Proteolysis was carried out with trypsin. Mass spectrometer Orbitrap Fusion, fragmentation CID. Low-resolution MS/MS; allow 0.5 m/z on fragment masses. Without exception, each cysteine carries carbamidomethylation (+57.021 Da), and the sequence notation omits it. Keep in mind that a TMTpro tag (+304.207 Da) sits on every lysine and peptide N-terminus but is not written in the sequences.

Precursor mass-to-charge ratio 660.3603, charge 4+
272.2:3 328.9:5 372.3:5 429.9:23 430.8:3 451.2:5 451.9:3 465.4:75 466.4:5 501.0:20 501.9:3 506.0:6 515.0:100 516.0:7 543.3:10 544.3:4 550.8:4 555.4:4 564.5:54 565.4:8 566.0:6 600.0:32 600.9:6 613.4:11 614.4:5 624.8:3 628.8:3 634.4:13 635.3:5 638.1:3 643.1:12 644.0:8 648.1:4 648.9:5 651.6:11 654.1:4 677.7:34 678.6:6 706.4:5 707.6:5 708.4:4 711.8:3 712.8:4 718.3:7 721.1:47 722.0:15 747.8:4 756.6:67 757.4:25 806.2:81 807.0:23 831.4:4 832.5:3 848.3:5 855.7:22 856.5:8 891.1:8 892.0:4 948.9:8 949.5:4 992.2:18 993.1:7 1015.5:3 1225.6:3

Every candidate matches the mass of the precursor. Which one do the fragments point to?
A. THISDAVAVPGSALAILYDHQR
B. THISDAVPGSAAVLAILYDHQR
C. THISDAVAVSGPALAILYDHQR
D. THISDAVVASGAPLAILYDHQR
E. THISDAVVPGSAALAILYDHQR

(D)
b and y ions matched: 23 for A, 22 for B, 25 for C, 28 for D and 21 for E.

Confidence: 0.99
Ion assignments:
272.2,b(2)^2
328.9,b(3)^2
372.3,b(4)^2
429.9,b(5)^2
465.4,b(6)^2
515.0,b(7)^2
543.3,b(2)
544.3,b(2)+i
555.4,y(4)
564.5,b(8)^2
600.0,b(9)^2
613.4,y(10)^2
634.4,b(10)-18^2
648.9,y(11)^2
677.7,y(12)^2
718.3,y(5)
721.1,y(13)^2
756.6,y(14)^2
806.2,y(15)^2
831.4,y(6)
848.3,b(15)^2
855.7,y(16)^2
891.1,y(17)^2
948.9,y(18)^2
992.2,y(19)^2
1015.5,y(8)
1225.6,y(10)